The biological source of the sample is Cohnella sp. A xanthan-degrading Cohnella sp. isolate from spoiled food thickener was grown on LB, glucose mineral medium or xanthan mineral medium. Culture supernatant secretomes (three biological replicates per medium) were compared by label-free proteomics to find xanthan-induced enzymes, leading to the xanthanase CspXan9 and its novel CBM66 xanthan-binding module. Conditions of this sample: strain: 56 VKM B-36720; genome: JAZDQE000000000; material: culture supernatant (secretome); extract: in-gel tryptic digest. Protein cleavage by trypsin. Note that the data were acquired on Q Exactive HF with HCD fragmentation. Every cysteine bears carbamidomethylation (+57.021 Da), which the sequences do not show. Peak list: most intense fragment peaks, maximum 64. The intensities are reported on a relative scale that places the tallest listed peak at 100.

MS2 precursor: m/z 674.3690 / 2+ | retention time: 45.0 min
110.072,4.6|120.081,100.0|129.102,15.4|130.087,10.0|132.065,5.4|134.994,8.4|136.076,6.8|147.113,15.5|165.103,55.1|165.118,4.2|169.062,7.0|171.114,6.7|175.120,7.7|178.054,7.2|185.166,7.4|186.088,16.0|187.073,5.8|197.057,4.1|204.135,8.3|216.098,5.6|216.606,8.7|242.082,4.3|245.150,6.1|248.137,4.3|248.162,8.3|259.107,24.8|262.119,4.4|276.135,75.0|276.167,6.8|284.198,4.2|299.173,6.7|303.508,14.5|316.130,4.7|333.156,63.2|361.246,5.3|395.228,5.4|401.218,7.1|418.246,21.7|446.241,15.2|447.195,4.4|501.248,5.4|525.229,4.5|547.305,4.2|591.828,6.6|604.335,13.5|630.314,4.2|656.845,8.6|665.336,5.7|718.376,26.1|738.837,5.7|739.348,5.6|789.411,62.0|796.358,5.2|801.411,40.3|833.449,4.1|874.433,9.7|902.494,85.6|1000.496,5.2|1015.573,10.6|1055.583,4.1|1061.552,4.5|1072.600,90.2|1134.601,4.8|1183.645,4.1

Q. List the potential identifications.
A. FQGIIANGGELTK - firm, 99%

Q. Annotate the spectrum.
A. 120.081 is immonium F; 129.102 is y1-H2O; 130.087 is y1-NH3; 147.113 is y1; 169.062 is int. GE-H2O; 171.114 is int. GI; 186.088 is int. QG; 187.073 is int. GE; 248.137 is a2; 248.162 is y2; 259.107 is b2-NH3; 276.135 is b2; 284.198 is int. GII; 299.173 is int. QGI; 316.130 is b3-NH3; 333.156 is b3; 361.246 is y3; 418.246 is a4; 446.241 is b4; 547.305 is y5; 591.828 is y12-H2O++; 604.335 is y6; 718.376 is y7; 789.411 is y8; 902.494 is y9; 1015.573 is y10; 1055.583 is y11-NH3; 1072.600 is y11; 1183.645 is y12-NH3

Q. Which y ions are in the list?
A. y1, y2, y3, y5, y6, y7, y8, y9, y10 and y11.